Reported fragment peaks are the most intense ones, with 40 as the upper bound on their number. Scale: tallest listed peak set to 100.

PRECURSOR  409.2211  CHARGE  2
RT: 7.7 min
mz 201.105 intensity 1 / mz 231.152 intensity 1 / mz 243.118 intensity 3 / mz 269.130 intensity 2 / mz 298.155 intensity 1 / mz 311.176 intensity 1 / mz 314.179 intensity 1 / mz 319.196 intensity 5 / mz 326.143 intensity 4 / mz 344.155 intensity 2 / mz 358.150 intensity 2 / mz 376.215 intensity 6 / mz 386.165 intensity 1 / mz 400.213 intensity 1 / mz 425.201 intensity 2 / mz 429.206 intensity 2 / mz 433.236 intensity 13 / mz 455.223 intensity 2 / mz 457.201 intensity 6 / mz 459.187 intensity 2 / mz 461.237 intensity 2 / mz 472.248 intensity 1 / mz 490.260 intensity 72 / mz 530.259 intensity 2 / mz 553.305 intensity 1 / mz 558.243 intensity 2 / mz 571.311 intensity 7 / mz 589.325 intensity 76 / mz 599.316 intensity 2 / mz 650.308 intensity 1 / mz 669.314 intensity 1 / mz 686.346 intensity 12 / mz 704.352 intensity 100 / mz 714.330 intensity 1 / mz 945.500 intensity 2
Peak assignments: 319.196 y3; 376.215 y4; 400.213 precursor-H2O++; 433.236 y5; 472.248 y6-H2O; 490.260 y6; 571.311 y7-H2O; 589.325 y7; 686.346 y8-H2O; 704.352 y8
Sequence: LDVGGGATK, 99%
Mods: none
Monoisotopic mass: 816.4341 Da
Explained intensity: 86%
Bond coverage: 6 of 8
Stretches of unproven order: A7-K9

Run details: The enzyme used for digestion was trypsin. MS used: timsTOF Pro.